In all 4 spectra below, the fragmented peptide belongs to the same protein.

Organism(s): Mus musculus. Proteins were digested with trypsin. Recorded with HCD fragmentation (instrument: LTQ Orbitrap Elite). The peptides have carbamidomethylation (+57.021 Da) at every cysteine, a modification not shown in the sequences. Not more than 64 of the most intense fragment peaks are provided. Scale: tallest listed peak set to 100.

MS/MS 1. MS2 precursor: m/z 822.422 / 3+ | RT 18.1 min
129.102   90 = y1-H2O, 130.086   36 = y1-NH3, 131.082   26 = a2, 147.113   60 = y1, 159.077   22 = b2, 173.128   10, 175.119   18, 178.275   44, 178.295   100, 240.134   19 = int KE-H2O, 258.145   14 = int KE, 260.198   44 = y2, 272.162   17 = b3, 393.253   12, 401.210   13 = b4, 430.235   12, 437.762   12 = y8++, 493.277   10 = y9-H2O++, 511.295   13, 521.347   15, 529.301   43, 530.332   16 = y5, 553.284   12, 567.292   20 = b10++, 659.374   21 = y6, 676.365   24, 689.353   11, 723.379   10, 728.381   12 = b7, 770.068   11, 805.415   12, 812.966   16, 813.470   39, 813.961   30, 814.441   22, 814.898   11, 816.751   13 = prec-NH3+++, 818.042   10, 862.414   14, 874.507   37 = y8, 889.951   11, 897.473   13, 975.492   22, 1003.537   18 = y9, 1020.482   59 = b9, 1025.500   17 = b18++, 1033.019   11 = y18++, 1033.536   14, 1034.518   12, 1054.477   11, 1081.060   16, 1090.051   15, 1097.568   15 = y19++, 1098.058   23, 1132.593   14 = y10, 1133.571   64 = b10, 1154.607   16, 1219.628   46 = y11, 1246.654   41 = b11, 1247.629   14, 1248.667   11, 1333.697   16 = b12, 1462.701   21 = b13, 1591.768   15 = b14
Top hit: SALENGRYELLSEESKENGVIK
How sure: confident

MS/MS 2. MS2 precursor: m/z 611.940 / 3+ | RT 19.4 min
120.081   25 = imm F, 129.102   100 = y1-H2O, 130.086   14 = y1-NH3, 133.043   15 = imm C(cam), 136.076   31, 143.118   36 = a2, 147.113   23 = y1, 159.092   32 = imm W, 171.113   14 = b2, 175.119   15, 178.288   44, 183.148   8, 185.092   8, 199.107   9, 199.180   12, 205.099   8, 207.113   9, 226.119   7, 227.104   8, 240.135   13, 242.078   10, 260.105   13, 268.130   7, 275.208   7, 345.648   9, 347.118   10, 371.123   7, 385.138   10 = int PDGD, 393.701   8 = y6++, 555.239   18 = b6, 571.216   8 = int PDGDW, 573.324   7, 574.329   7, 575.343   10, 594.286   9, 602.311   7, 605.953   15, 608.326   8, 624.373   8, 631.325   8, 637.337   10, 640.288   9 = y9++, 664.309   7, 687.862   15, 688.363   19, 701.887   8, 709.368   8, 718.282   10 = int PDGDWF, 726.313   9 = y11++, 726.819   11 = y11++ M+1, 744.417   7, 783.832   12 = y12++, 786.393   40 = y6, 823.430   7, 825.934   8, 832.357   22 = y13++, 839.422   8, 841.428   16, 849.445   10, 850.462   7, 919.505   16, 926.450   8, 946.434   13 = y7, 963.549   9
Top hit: AVPDGDWFCPECRPK
How sure: confident

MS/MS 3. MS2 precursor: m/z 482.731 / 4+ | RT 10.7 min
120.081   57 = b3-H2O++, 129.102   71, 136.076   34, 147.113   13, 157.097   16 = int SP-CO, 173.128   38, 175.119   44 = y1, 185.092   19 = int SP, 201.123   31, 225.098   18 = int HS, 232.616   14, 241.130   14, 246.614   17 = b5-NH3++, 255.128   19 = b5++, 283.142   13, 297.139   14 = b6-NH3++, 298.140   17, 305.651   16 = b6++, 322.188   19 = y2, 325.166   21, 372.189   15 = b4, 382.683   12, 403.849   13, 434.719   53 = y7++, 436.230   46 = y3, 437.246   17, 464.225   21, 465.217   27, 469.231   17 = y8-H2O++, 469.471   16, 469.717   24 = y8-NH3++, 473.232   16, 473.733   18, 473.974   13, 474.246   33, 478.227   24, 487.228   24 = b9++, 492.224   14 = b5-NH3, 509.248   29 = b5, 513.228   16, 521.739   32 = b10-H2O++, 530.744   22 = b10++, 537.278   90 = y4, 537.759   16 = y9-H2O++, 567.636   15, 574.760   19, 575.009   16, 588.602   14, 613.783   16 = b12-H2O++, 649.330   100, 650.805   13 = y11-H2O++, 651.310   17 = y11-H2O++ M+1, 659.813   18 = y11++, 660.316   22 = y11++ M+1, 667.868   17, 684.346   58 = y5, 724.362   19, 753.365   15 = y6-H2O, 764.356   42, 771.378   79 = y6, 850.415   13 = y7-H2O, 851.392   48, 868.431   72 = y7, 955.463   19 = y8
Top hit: KGADHTPEHSPSFTNFR
How sure: confident

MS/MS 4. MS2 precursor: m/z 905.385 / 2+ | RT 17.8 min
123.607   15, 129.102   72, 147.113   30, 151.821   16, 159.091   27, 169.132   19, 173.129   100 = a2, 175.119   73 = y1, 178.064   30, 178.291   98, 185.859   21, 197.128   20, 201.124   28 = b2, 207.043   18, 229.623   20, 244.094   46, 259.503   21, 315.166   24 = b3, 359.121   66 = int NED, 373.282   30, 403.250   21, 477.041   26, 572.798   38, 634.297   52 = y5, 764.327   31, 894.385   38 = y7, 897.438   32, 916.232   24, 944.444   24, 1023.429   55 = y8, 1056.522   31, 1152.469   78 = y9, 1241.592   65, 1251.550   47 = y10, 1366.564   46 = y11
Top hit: TVNEDVEEMEMEQAR
How sure: confident

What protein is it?
Bromodomain adjacent to zinc finger domain protein 1A (Baz1a, O88379).